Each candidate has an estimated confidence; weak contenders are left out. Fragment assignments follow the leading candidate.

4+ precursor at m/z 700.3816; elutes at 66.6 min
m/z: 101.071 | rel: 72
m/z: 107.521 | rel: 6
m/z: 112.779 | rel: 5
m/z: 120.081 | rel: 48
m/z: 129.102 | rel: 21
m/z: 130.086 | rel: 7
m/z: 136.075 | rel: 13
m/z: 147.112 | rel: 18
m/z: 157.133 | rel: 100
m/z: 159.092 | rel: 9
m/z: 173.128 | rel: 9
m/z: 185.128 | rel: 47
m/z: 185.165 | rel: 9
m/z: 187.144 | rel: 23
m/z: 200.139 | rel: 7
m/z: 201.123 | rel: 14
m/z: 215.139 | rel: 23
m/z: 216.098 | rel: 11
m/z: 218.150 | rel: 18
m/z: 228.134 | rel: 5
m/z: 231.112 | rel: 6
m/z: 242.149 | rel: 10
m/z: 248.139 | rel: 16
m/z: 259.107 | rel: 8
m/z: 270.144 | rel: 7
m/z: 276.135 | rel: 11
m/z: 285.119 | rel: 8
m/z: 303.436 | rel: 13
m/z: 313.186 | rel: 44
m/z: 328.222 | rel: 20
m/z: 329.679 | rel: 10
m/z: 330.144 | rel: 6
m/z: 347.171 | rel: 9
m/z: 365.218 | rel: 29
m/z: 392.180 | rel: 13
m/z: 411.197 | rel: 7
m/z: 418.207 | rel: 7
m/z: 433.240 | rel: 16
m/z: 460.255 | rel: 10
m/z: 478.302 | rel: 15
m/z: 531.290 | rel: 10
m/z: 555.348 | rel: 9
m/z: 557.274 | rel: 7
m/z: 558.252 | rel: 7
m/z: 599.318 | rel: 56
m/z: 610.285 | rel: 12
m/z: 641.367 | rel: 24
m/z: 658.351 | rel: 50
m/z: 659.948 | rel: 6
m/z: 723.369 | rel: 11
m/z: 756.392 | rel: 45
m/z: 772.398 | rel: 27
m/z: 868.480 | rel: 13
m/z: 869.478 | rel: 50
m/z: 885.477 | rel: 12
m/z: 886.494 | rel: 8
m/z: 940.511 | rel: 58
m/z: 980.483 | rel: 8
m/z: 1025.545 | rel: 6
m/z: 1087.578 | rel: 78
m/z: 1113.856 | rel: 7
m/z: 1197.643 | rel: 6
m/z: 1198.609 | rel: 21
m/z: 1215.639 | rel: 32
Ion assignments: y1 147.112 | y4 433.240 | y6 658.351 | y6^2 329.679 | y7 772.398 | y8 885.477 | b2 215.139 | b3 328.222 | b5 555.348 | b9 868.480 | y1-H2O 129.102 | y1-NH3 130.086 | y11-NH3 1215.639 | a2 187.144 | int PQGQ 411.197 | immonium Q 101.071 | immonium F 120.081
Sequence: TLLVQAGGQIEQISQSFLLNPQGQTK
ID confidence: 0.90
Not ruled out: none found
PTMs: none; Molecular formula: C123H204N34O40; Theoretical neutral mass: 2797.4974 Da; Precursor error: -0.0 ppm; Matched intensity: 31%; Measured neutral mass: 2797.497 Da; Order taken from the database: T1-L2, V4-Q5, A6-Q9, I10-L18, P21-Q22, G23-T25
Likely also present: AIQFALDYLFAK/2 at m/z 700.39, with b2 185.128 | y2 218.150 | b3 313.186 | y3 365.218 | b4 460.255 | y4 478.302 | b5 531.290 | y5 641.367 | y6 756.392 | y7 869.478 | y8 940.511 | y9 1087.578

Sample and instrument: The peptides come from proteins digested with trypsin. Recorded on Q Exactive HF-X.